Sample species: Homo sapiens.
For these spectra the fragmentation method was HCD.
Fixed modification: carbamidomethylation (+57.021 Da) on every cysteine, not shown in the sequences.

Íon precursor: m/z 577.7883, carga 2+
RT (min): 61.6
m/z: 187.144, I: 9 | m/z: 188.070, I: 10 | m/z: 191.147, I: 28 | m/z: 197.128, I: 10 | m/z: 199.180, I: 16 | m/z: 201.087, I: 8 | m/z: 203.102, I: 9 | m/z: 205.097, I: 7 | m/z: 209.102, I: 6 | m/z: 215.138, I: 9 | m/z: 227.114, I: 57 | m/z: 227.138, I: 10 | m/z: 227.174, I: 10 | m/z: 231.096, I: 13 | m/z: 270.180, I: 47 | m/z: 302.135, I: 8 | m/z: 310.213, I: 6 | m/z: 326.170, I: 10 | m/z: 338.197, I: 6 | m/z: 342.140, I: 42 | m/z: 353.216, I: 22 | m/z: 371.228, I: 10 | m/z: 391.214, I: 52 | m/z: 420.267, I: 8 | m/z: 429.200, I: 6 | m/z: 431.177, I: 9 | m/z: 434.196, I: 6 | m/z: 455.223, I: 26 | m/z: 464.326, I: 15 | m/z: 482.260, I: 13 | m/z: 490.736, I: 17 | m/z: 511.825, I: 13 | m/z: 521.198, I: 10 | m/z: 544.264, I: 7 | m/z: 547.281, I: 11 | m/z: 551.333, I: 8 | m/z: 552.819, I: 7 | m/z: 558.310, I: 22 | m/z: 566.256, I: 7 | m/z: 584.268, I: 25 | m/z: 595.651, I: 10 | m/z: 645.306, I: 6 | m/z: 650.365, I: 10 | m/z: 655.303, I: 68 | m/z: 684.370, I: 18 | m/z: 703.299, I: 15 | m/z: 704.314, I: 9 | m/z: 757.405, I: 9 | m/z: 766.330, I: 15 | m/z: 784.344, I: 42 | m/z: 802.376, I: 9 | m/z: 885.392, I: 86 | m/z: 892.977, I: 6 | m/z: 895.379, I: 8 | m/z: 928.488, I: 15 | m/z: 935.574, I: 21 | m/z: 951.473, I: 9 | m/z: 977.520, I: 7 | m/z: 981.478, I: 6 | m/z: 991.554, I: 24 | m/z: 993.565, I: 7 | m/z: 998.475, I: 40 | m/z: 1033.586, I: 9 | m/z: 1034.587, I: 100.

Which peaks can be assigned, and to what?
y8 (885.392), y6 (655.303), y2 (227.114), b2 (270.180), y3 (342.140), y7 (784.344), y9 (998.475), y4 (455.223), y5 (584.268), b3-H2O (353.216), y9-H2O²⁺ (490.736), y7-H2O (766.330), internal-TE (231.096), b4-H2O (482.260), internal-LT-H2O (197.128), b3 (371.228), internal-TEAE (431.177), internal-LT-CO (187.144), internal-TE-CO (203.102), internal-LT (215.138), internal-TEA (302.135), internal-EA (201.087), y5-H2O (566.256), internal-AEID (429.200), y2-H2O (209.102), y8-H2O²⁺ (434.196), b9-H2O (981.478)

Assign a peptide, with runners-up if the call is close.
(+43.01)-ILTEAEIDAH
Probability: 0.99